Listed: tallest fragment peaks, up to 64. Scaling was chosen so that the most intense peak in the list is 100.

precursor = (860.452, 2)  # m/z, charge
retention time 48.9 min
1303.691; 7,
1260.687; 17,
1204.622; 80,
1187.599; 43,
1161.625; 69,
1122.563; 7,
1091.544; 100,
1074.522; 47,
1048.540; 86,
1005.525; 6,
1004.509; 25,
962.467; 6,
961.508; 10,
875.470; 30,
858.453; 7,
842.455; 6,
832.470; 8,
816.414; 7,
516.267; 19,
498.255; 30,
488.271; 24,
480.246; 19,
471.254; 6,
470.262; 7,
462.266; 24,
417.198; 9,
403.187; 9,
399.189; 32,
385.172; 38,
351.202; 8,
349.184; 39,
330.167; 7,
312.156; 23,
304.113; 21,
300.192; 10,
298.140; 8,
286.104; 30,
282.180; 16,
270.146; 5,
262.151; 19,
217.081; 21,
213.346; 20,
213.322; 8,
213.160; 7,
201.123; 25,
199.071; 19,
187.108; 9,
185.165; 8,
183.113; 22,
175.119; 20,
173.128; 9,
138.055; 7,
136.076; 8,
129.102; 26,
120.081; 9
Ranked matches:
1) LSESVISEQNK[Carbamyl]LSSR (0.90)
Explained intensity: 66%
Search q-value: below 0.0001
Residues the ladder does not order: L1-S2, Q9-K11
Peaks accounted for:
a(2) 173.128
y(1) 175.119
b(2)-H2O 183.113
int VI-CO 185.165
int SV 187.108
int SE-H2O 199.071
b(2) 201.123
int VI 213.160
int SE 217.081
y(2) 262.151
int SVI-H2O 282.180
int SES-H2O 286.104
int SVI 300.192
int SES 304.113
b(3)-H2O 312.156
b(3) 330.167
y(3) 349.184
b(4)-H2O 399.189
b(4) 417.198
y(4) 462.266
a(5) 488.271
b(5)-H2O 498.255
b(5) 516.267
y(7) 875.470
y(8) 1004.509
y(9)-NH3 1074.522
y(9) 1091.544
y(10)-NH3 1187.599
y(10) 1204.622
y(11) 1303.691

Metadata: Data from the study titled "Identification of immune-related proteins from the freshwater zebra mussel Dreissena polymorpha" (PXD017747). Origin (species): Dreissena polymorpha. Proteolysis was carried out with trypsin. Tandem mass spectra were obtained on Q Exactive HF.